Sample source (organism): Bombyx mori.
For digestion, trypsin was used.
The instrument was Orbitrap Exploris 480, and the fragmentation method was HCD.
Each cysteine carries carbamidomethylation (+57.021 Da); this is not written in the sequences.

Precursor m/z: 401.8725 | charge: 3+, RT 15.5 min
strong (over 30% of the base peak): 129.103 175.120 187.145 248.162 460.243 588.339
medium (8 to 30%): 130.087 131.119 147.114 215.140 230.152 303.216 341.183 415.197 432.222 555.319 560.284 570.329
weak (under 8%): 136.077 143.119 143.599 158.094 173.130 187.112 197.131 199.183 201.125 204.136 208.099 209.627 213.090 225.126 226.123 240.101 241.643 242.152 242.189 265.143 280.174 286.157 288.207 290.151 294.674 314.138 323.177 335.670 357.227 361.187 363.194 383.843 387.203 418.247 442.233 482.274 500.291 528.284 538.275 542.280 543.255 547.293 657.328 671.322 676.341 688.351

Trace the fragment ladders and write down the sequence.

The precursor ion at m/z 401.8725 carries charge 3+, so its neutral mass is 1202.596 Da.

Series: y; read from: C-terminus; start: water plus a proton (19.018):
y1 175.120: +156.102 = R
y2 303.216: +128.096 = K
y3 418.247: +115.031 = D
y4 547.293: +129.046 = E
y5 676.341: +129.048 = E
Between the last y ion and the whole peptide (MH+): 527.26 = unidentified residues

b series (read from the N-terminus; start 1.007, a proton):
b2 286.157: +285.150 = a gap, perhaps E + R, or V + W
b3 415.197: +129.040 = E
b4 528.284: +113.087 = L/I
b5 657.328: +129.044 = E

Reading, N- to C-terminus: <285.150>ELEEDKR (unresolved stretches are given as masses). I and L are not distinguished.

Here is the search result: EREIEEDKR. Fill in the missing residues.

ER weighs 285.144, for the gap of 285.150.
Total: 1202.589 Da calculated, 1202.596 Da from the precursor.

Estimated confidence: almost certain
Marked peaks: y2-NH3++ 143.599, y1-NH3 158.094, y1 175.120, b3++ 208.099, y3++ 209.627, y4-H2O++ 265.143, b2 286.157, y2 303.216, a3 387.203, b3 415.197, y3 418.247, a4 500.291, b4 528.284, y4 547.293, b5 657.328, y5 676.341